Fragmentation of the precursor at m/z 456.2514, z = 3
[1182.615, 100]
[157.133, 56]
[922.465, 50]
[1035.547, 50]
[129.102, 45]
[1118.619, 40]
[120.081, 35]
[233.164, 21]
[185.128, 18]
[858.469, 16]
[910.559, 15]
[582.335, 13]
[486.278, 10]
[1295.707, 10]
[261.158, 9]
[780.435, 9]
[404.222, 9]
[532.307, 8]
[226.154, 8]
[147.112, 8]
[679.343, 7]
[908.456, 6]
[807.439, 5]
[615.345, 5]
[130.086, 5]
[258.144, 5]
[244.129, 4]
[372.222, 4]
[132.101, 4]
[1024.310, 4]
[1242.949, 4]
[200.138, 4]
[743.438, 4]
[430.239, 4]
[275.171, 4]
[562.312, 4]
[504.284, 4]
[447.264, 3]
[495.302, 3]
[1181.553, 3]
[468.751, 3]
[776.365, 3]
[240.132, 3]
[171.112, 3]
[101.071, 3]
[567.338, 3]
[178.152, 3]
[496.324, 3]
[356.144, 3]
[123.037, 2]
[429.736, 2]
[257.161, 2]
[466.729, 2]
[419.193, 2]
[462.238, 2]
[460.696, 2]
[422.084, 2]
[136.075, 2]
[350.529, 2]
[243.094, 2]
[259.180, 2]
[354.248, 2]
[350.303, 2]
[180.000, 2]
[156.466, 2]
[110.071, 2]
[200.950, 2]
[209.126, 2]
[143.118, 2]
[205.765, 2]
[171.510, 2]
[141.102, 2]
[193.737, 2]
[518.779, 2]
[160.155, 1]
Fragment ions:
y1	147.112
y2	275.171
y5	532.307
y6	679.343
y7	807.439
y7++	404.222
y8	922.465
y9	1035.547
y10	1182.615
y11	1295.707
b2	185.128
y1-H2O	129.102
y1-NH3	130.086
y2-H2O	257.161
y2-NH3	258.144
y6-CH4SO	615.345
y7-CH4SO	743.438
y7-CH4SO++	372.222
y8-CH4SO	858.469
y10-CH4SO	1118.619
a2	157.133
internal LF-CO	233.164
internal DK	244.129
internal LF	261.158
internal FLDK	504.284
immonium Q	101.071
immonium F	120.081
Potential peptides:
- ALFLDKM[Oxidation]GSLQK [0.99]
Modified residues: oxidation on M7
Molecular formula: C61H103N15O18S
Precursor error: -0.2 ppm
Matched intensity: 76%
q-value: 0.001
Protein match: Erythroid differentiation-related factor 1 (EDRF1, Q3B7T1)
Position in protein: 655-666
Species: Homo sapiens
Neutral mass: 1365.732 Da

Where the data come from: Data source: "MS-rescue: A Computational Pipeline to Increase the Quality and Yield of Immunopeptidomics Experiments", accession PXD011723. Organism of origin: Homo sapiens. No digest: the peptides were measured without adding a protease. Run on Orbitrap Fusion Lumos.